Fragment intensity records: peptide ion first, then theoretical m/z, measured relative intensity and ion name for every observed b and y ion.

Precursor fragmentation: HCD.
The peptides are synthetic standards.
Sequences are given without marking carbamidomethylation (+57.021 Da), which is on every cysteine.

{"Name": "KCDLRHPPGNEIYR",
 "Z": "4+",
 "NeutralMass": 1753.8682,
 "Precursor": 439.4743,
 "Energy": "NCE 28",
 "peaks": [[175.119, 0.21, "y1"], [226.137, 0.02, "y3^2"], [337.176, 0.02, "b5^2"], [338.182, 0.76, "y2"], [347.680, 0.01, "y5^2"], [354.515, 0.04, "b9^3"], [392.529, 0.07, "b10^3"], [404.160, 0.42, "b3"], [405.706, 0.40, "b6^2"], [424.717, 0.10, "y7^2"], [435.544, 0.16, "b11^3"], [451.246, 1.00, "y11^3"], [454.232, 0.12, "b7^2"], [473.243, 0.41, "y8^2"], [531.269, 0.15, "b9^2"], [542.932, 0.08, "y13^3"], [580.309, 0.16, "y4"], [588.291, 0.22, "b10^2"], [652.812, 0.30, "b11^2"], [673.345, 0.02, "b5"], [694.352, 0.05, "y5"], [751.373, 0.05, "y6"], [810.404, 0.04, "b6"], [848.426, 0.05, "y7"]]}

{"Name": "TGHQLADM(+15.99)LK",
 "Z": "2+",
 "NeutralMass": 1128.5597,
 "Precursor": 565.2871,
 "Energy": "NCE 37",
 "peaks": [[147.113, 1.00, "y1"], [159.076, 0.10, "b2"], [260.197, 0.24, "y2"], [296.135, 0.69, "b3"], [407.232, 0.21, "y3"], [424.194, 0.28, "b4"], [486.253, 0.24, "y8^2"], [514.763, 0.11, "y9^2"], [522.259, 0.20, "y4"], [537.278, 0.21, "b5"], [593.296, 0.21, "y5"], [706.380, 0.34, "y6"], [723.342, 0.24, "b7"], [834.439, 0.10, "y7"], [870.377, 0.09, "b8"]]}

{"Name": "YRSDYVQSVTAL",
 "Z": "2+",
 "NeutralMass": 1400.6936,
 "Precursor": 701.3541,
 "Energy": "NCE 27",
 "peaks": [[132.102, 0.31, "y1"], [203.139, 0.71, "y2"], [304.187, 0.57, "y3"], [392.685, 0.08, "b6^2"], [403.255, 0.07, "y4"], [456.714, 0.25, "b7^2"], [490.287, 0.07, "y5"], [500.230, 0.40, "b8^2"], [522.231, 0.13, "b4"], [600.288, 0.65, "b10^2"], [635.807, 0.15, "b11^2"], [685.294, 0.29, "b5"], [784.362, 0.73, "b6"], [912.421, 1.00, "b7"], [999.453, 0.56, "b8"], [1098.521, 0.98, "b9"], [1199.569, 0.43, "b10"], [1270.606, 0.14, "b11"]]}

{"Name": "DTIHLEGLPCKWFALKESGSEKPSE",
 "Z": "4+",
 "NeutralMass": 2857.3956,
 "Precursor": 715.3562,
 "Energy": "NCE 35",
 "peaks": [[148.060, 0.25, "y1"], [217.082, 0.22, "b2"], [235.092, 0.23, "y2"], [332.145, 1.00, "y3"], [440.232, 0.03, "b8^2"], [460.240, 0.18, "y4"], [467.225, 0.52, "b4"], [539.257, 0.22, "y10^2"], [580.309, 0.32, "b5"], [589.283, 0.05, "y5"], [595.799, 0.04, "y11^2"], [631.317, 0.09, "y12^2"], [660.656, 0.17, "y17^3"], [676.315, 0.08, "y6"], [680.352, 0.05, "b17^3"], [704.851, 0.15, "y13^2"], [709.352, 0.26, "b6"], [717.358, 0.05, "y19^3"], [725.861, 0.05, "b12^2"], [733.336, 0.23, "y7"], [757.381, 0.05, "b20^3"], [760.372, 0.03, "y20^3"], [766.373, 0.74, "b7"], [797.891, 0.16, "y14^2"], [799.395, 0.04, "b13^2"], [820.368, 0.32, "y8"], [834.914, 0.05, "b14^2"], [843.753, 0.09, "y22^3"], [861.938, 0.09, "y15^2"], [875.444, 0.05, "b23^3"], [879.457, 0.67, "b8"], [904.455, 0.10, "b24^3"], [941.954, 0.05, "y16^2"], [949.411, 0.27, "y9"], [976.510, 0.05, "b9"], [990.480, 0.15, "y17^2"], [1136.541, 0.07, "b10"], [1261.627, 0.05, "y12"], [1264.635, 0.04, "b11"], [1408.695, 0.04, "y13"]]}